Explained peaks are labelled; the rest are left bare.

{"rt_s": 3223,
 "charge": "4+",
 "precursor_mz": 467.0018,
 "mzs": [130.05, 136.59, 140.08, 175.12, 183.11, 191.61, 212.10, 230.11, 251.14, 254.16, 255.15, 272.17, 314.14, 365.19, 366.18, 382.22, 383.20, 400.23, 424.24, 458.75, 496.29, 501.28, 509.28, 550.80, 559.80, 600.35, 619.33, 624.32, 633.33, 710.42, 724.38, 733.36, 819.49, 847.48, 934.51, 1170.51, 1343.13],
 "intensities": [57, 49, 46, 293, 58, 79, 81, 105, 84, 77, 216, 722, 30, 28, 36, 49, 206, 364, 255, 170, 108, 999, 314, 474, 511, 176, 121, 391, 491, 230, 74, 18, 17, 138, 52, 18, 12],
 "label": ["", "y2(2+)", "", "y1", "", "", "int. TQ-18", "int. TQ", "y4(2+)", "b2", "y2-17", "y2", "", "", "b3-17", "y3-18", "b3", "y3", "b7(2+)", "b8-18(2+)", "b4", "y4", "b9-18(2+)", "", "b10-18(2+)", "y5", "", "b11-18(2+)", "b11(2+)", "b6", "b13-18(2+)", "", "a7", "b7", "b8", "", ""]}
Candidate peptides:
  RPELLTHSTTEVTQPR (0.99)
Precursor mass error: -1.2 ppm; Cleavages seen: 11 of 15; Species: Homo sapiens; Observed mass: 1863.978 Da; Residues whose order the peaks leave open: R1-P2, L5-T6, T9-E11

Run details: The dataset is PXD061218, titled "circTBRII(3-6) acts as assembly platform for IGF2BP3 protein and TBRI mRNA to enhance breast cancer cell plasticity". The origin of the sample is Homo sapiens. Conditions of this sample: strain: MDA-MB-231; material: cell lysate; extract: RNA pull-down with biotinylated antisense probe, on-bead tryptic digest. The sample was digested using trypsin. MS/MS on Orbitrap Exploris 480, fragmentation by HCD.